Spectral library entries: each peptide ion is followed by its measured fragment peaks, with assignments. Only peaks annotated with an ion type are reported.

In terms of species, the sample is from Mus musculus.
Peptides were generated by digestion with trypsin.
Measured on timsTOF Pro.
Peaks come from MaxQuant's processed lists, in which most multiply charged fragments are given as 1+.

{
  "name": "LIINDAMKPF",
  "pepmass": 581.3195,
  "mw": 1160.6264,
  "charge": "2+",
  "peaks": [[227.174, 8, "b2"], [263.138, 9, "y2"], [340.256, 6, "b3"], [391.233, 3, "y3"], [411.689, 6, "y7^2"], [468.234, 8, "y8^2"], [489.772, 2, "b9-18^2"], [522.271, 13, "y4"], [569.327, 4, "b5"], [593.313, 5, "y5"], [622.347, 6, "b6-18"], [640.360, 11, "b6"], [771.403, 18, "b7"], [822.378, 60, "y7"], [918.439, 5, "y8-17"], [935.460, 100, "y8"], [1048.544, 5, "y9"], [1161.633, 94, "parent"]]
}
Probability: 99%